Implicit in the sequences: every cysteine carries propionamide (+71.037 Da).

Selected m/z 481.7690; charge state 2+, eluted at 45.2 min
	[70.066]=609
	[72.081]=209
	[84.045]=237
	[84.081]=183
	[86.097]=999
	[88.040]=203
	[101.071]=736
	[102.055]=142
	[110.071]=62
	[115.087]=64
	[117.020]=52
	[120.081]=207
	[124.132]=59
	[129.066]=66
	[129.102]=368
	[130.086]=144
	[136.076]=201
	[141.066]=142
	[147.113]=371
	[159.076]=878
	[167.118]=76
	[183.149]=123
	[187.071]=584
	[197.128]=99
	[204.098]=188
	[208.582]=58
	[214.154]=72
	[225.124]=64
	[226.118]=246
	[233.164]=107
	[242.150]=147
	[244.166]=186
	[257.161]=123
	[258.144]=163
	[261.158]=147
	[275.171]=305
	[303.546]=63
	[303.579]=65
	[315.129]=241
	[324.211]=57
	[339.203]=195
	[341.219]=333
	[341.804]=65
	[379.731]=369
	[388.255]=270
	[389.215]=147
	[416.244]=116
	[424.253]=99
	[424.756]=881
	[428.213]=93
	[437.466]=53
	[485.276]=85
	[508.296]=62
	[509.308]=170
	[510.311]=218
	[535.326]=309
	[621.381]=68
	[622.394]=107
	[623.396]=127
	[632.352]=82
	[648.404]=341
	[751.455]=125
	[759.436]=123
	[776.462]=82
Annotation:
ion	m/z
y1	147.11
y2	275.17
y3	388.26
y4	535.33
y5	648.40
y6	776.46
y7²⁺	424.25
b2	187.07
b3	315.13
b4	428.21
y1-H2O	129.10
y1-NH3	130.09
y2-H2O	257.16
y2-NH3	258.14
y6-NH3	759.44
a1	88.04
a2	159.08
internal-QLF	389.22
imm Q-NH3	84.05
imm K-NH3	84.08
imm L/I	86.10
imm Q	101.07
imm F	120.08
Assignment: DAQLFIQK (0.99)
Calculated monoisotopic mass: 961.5233 Da
Mass error: +0.2 ppm
Bond coverage: 7 of 7
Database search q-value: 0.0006
Source protein: Catalase (CAT, P00432)
Protein positions: 469-476
Organism: Bos taurus
Neutral mass: 961.523 Da
Order not shown by the fragments: none
Further peaks fit a co-eluting peptide: LPQLPAPPK (2+), giving y2 244.17, b3 339.20, y3 341.22, y5 509.31, y6 622.39

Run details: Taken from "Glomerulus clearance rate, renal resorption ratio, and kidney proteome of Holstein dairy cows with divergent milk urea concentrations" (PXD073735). The sample originates from Bos taurus. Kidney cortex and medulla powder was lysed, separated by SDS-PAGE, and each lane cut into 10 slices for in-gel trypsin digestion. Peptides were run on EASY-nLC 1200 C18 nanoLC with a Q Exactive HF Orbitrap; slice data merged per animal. Sample conditions: strain: German Holstein; material: kidney cortex and medulla; medium: total mixed ration, 15% crude protein. Peptides were produced with trypsin as the protease. Source instrument: Q Exactive HF.